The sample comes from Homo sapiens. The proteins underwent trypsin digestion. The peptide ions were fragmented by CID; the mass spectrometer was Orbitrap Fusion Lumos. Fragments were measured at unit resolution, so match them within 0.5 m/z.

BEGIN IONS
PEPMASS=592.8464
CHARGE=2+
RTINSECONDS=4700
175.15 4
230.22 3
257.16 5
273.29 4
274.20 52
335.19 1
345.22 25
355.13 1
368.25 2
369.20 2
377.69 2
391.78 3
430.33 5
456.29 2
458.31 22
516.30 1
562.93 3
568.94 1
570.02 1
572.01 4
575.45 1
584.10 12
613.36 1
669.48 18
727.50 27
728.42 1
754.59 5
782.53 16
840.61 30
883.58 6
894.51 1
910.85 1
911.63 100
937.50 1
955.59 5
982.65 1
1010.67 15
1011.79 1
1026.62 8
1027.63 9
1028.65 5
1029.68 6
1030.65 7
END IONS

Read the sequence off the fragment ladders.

The precursor at m/z 592.8464 with charge 2+ has a neutral mass of 1183.678 Da.

y series, reading in from the C-terminus, initial value water plus a proton (19.018):
y1 175.15: +156.13 = R
y2 274.20: +99.05 = V
y ion 727.50: +453.30 = a gap (residues unknown)
y ion 840.61: +113.11 = L/I
Subtracting the last y ion from MH+: 344.08 = D with the terminal +229.16

b ladder from the N-terminus, baseline proton = 1.007:
b1 345.22: +344.21 = D with the terminal +229.16
b2 458.31: +113.09 = L/I
b4 669.48: +211.17 = a gap (could be N + P, in either order)
b5 782.53: +113.05 = L/I
b6 911.63: +129.10 = E
b7 1010.67: +99.04 = V
Beyond the last b ion, up to the whole peptide (MH+, less water): 156.00 = R

These steps get as far as [TMT6plex]-DL(211.17 Da)LEVR, leaving the gaps open. L is written for L/I.

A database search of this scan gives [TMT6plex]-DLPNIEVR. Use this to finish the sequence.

Gap 211.17 -> PN (211.096)
Peptide mass: 1183.676 Da (calculated).

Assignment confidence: very strong
Assignments:
175.15  y1
257.16  y2-NH3
274.20  y2
345.22  b1
430.33  a2
458.31  b2
584.10  p-H2O^2
669.48  b4
727.50  y6
728.42  y6 iso1
754.59  a5
782.53  b5
840.61  y7
883.58  a6
911.63  b6
1010.67  b7
1011.79  b7 iso1